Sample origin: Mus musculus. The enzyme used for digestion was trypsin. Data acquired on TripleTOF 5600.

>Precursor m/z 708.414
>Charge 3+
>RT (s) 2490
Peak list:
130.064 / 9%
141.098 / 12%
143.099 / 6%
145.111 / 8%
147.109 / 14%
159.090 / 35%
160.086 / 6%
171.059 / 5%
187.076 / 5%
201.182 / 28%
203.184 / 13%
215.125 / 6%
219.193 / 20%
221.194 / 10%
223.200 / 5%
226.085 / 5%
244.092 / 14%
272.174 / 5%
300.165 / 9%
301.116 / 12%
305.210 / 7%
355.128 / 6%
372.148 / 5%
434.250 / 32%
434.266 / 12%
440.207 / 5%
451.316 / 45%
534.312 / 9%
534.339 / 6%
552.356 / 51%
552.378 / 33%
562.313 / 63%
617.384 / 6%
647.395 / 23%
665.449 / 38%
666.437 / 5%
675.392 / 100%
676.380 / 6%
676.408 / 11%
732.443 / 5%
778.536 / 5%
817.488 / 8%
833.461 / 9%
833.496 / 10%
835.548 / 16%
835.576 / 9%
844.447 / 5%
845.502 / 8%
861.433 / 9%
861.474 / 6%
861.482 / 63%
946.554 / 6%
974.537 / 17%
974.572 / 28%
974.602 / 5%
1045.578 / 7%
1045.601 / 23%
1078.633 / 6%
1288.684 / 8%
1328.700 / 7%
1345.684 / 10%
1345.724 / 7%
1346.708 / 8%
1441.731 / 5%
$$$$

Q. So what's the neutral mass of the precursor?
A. M = (m/z − 1.00728) × 3 = 2122.220 Da.

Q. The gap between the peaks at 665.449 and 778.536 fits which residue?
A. The residue mass of leucine or isoleucine (L/I) is 113.084, which matches the gap of 113.087.

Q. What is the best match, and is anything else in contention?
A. [+304.2054]-EQLWLANEGLITK[+304.2054]
Confidence: confident
Other candidates: none

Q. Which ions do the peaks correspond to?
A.
m/z 159.090: imm. W
m/z 244.092: internal NE
m/z 301.116: internal NEG
m/z 305.210: intact tag
m/z 372.148: internal ANEG
m/z 434.250: b1
m/z 451.316: y1
m/z 534.312: a2
m/z 552.356: y2
m/z 562.313: b2
m/z 647.395: a3
m/z 665.449: y3
m/z 675.392: b3
m/z 778.536: y4
m/z 835.548: y5
m/z 844.447: b4-NH3
m/z 845.502: y12^2+
m/z 861.474: b4
m/z 974.572: b5
m/z 1045.601: b6
m/z 1078.633: y7
m/z 1288.684: b8
m/z 1328.700: b9-NH3
m/z 1345.724: b9